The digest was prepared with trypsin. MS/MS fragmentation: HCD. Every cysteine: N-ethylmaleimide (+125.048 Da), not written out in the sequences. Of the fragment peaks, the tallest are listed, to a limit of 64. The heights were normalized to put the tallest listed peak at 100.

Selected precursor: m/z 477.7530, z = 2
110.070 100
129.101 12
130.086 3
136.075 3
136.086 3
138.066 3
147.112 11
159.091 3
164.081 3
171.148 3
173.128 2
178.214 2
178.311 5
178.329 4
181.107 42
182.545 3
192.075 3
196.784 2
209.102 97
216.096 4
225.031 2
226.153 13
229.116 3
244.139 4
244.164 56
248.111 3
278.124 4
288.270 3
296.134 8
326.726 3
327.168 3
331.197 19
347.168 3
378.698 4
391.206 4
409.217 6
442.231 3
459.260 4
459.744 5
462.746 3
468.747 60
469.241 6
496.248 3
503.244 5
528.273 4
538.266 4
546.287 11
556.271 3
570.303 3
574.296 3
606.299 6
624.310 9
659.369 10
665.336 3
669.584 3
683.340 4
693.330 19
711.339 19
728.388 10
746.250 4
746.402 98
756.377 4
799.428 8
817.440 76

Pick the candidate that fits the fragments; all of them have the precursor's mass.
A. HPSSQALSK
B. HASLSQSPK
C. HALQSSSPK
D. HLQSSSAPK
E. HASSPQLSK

Candidate B: HASLSQSPK. b and y ions with a match: 3 for A, 14 for B, 9 for C, 5 for D and 7 for E.

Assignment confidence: 0.99
Peaks accounted for: 147.112 y1 | 244.164 y2 | 331.197 y3 | 459.260 y4 | 546.287 y5 | 659.369 y6 | 746.402 y7 | 817.440 y8 | 209.102 b2 | 296.134 b3 | 409.217 b4 | 496.248 b5 | 624.310 b6 | 711.339 b7 | 129.101 y1-H2O | 130.086 y1-NH3 | 226.153 y2-H2O | 442.231 y4-NH3 | 528.273 y5-H2O | 728.388 y7-H2O | 799.428 y8-H2O | 278.124 b3-H2O | 391.206 b4-H2O | 606.299 b6-H2O | 693.330 b7-H2O | 347.168 b7-H2O 2+ | 181.107 a2 | 683.340 a7 | 468.747 precursor-H2O 2+ | 469.241 precursor-NH3 2+ | 216.096 int SQ | 110.070 Imm-H